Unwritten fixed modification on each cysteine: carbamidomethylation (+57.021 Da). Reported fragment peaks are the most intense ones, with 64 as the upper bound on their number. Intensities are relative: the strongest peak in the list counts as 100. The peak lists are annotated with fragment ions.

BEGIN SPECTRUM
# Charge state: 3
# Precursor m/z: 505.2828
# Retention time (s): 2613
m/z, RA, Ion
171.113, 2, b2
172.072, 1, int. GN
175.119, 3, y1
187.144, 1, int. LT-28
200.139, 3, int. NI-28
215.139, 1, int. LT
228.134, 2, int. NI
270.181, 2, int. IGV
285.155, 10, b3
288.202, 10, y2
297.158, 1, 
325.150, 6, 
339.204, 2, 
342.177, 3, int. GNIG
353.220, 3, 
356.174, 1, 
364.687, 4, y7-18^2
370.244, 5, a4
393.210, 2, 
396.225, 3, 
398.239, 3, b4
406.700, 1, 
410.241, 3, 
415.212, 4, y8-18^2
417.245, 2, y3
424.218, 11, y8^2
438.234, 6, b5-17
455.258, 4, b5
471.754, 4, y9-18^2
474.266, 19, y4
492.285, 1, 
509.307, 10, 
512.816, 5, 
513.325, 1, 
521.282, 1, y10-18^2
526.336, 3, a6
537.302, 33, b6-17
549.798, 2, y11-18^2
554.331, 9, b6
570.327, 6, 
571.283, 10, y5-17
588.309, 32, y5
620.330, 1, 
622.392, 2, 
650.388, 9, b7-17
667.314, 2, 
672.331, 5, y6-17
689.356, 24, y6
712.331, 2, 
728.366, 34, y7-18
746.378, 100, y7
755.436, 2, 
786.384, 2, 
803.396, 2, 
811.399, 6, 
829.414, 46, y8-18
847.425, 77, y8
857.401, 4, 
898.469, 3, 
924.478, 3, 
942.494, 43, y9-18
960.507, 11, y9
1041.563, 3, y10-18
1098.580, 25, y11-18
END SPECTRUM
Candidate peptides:
#1 LGNIGVLTGTNGEIR	probable, 90%
Chemical formula: C64H112N20O22 | Precursor error: +0.4 ppm | Share of listed intensity explained: 88% | Bond coverage: 13 of 14 | Measured neutral mass: 1512.827 Da | Stretches of unproven order: L1-G2

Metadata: Proteolysis: trypsin. Spectra were acquired on Q Exactive.